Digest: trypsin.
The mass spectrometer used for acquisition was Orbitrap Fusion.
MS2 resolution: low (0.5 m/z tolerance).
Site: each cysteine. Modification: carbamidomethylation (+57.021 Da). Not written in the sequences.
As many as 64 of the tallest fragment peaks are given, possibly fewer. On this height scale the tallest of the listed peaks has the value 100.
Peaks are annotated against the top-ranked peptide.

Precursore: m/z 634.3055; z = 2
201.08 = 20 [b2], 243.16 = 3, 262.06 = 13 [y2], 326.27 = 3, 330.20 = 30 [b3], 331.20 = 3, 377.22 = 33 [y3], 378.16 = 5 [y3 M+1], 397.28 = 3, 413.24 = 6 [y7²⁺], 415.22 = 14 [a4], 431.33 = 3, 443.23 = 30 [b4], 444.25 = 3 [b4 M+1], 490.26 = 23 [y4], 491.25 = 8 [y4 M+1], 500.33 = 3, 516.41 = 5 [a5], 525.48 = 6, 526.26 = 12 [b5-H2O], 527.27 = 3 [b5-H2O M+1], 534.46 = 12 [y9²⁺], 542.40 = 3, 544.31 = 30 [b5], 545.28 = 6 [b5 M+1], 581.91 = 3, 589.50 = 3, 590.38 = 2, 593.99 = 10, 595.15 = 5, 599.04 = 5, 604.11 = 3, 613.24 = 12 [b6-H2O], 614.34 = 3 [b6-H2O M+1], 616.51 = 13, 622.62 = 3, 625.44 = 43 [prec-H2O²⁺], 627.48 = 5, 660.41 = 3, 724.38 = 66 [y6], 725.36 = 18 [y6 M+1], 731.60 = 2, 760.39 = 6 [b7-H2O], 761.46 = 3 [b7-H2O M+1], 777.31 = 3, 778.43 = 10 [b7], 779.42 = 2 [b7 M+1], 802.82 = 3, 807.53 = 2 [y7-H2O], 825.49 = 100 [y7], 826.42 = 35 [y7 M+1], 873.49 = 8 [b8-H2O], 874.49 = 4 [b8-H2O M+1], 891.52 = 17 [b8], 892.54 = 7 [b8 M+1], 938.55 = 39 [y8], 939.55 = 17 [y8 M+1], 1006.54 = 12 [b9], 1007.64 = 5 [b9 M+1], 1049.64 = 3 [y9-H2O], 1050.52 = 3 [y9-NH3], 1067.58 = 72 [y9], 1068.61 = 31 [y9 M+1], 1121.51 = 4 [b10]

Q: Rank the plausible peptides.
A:
#1 AEEITSFIDDK, secure, 99%

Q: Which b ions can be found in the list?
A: b2, b3, b4, b5, b7, b8, b9 and b10.

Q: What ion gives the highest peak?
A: At m/z 825.49: y7, corresponding to the last 7 residues (TSFIDDK), charge 1+.

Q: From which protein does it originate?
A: ABC transporter substrate-binding protein (PTZ04_12565, A0ABT5UQ61), residues 171 to 181; it is shared, with other genes numbering 1.

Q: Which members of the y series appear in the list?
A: y2, y3, y4, y6, y7, y8 and y9.